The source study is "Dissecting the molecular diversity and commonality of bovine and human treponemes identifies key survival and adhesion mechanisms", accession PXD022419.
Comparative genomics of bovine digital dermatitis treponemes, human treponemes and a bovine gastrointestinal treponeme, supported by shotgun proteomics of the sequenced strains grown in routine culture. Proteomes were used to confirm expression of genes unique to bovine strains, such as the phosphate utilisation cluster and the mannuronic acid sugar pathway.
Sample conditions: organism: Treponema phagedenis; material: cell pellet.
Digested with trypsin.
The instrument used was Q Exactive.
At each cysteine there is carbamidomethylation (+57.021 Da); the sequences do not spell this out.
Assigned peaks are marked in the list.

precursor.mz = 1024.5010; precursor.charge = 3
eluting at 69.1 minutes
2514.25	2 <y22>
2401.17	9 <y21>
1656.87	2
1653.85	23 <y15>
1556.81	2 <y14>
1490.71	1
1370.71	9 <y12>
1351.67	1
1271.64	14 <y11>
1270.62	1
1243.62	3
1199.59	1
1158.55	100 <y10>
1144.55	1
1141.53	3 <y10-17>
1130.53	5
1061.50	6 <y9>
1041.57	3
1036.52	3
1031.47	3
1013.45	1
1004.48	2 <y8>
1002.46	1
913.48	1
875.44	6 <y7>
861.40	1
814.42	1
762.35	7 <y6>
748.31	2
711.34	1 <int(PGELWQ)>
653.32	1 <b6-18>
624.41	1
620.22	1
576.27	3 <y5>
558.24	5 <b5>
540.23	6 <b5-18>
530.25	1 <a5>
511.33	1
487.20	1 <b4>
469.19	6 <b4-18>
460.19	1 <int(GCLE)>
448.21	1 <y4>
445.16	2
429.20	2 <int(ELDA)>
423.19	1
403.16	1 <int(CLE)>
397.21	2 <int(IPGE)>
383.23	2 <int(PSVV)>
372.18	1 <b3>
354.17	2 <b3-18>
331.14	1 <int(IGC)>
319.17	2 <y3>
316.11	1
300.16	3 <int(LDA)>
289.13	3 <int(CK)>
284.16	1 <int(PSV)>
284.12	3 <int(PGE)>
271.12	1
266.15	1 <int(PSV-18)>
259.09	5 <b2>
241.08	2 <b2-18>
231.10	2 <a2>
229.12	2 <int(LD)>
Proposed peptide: EELDAIGCLECKPSVVIPGELWQESGR
ID confidence: 99%
Mods: only the fixed ones
Elemental formula: C132H211N35O45S2
Calculated monoisotopic mass: 3070.4740 Da
Error: +2.3 ppm
Share of listed intensity explained: 86%
Bond coverage: 17 of 26
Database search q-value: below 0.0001